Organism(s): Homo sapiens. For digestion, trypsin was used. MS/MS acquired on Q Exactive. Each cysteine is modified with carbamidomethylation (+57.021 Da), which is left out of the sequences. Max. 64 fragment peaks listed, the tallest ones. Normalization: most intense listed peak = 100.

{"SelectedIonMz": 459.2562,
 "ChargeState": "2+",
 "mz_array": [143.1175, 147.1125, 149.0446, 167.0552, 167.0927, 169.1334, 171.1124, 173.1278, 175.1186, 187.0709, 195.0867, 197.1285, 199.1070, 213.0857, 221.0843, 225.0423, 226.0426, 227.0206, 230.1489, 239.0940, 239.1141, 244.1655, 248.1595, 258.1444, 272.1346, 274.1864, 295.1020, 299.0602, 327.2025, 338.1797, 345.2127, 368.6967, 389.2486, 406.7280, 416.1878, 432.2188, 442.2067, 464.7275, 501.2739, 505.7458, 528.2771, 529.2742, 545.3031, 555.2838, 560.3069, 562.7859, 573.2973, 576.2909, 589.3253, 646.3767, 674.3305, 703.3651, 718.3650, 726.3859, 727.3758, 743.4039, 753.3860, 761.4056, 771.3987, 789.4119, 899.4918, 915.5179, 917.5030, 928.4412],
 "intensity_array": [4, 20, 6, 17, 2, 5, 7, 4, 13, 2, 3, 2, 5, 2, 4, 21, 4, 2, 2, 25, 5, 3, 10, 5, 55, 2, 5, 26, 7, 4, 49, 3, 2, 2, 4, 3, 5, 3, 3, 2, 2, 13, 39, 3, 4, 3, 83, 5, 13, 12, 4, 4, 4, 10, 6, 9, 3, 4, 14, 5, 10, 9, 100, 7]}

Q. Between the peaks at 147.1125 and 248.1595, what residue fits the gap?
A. Measured gap 101.0470 versus residue mass 101.0477: a match to threonine (T).

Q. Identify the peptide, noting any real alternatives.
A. RN[+0.9840]STIPTK (confidence 0.99)

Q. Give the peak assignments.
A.
147.1125  y1
230.1489  y2-H2O
248.1595  y2
272.1346  b2
327.2025  y3-H2O
345.2127  y3
442.2067  b4-H2O
545.3031  a5
555.2838  b5-H2O
573.2973  b5
646.3767  y6
743.4039  a7
753.3860  b7-H2O
761.4056  y7
771.3987  b7
917.5030  p

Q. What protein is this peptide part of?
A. Heat shock 70 kDa protein 1-like (HSPA1L, P34931), residues 418 to 425 (shared; other genes: 1).

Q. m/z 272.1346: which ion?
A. m/z 272.1346 corresponds to b2, i.e. the first 2 residues (RN), charge 1+.

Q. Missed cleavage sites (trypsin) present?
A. 1 found, after R1.

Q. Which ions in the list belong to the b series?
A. b2, b5 and b7.